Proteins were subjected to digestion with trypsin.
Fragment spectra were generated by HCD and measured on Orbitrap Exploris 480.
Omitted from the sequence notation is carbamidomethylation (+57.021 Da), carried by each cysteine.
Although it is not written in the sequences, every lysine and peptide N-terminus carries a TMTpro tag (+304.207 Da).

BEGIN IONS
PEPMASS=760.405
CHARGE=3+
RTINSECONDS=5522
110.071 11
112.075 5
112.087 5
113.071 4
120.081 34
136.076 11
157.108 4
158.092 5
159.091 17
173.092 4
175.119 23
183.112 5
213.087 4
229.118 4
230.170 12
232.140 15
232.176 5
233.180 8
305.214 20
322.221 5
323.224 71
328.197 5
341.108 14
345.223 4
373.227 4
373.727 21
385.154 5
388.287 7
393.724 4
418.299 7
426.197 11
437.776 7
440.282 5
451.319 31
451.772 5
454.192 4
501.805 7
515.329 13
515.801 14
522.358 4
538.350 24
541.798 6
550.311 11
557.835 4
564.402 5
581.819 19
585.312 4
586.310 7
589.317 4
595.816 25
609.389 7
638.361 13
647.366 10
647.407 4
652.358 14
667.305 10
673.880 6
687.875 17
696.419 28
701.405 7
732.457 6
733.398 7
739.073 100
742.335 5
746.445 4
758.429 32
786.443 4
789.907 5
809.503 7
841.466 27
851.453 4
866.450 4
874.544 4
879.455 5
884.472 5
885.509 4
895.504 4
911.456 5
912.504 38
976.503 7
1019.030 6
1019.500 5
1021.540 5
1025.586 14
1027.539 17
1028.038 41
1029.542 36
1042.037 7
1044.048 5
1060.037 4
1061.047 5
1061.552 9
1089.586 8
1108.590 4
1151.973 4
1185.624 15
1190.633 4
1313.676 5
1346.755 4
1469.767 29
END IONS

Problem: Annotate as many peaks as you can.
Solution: 112.087 (immonium R-NH3), 157.108 (y1-H2O), 158.092 (y1-NH3), 159.091 (immonium W), 175.119 (y1), 232.140 (y2), 305.214 (whole tag), 328.197 (y3-NH3), 345.223 (y3), 373.727 (b4^2), 393.724 (b5-NH3^2), 451.772 (b6^2), 515.329 (y5), 515.801 (b7^2), 595.816 (b8^2), 652.358 (b9^2), 687.875 (b10^2), 701.405 (y6), 739.073 (precursor-CH4SO^3), 746.445 (b4), 758.429 (y7), 786.443 (b5-NH3), 789.907 (b12^2), 841.466 (y8-CH4SO), 885.509 (b6-NH3), 911.456 (b14^2), 912.504 (y9-CH4SO), 976.503 (y9), 1025.586 (y10-CH4SO), 1044.048 (b17-H2O^2), 1089.586 (y10), 1185.624 (y11-CH4SO), 1190.633 (b8), 1313.676 (y12-CH4SO), 1469.767 (y14-CH4SO)

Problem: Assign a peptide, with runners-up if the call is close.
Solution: RLGN(+0.98)GVQCLAM(+15.99)GWGLLGR
Estimated confidence: high

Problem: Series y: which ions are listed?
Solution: y1, y2, y3, y5, y6, y7, y9 and y10.

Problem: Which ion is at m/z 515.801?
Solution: mz=515.801; ion=b7^2; description=the first 7 residues (RLGNGVQ), charge 2+

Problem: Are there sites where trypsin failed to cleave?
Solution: 1: after R1.

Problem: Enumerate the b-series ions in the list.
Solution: b4, b6, b7, b8, b9, b10, b12 and b14.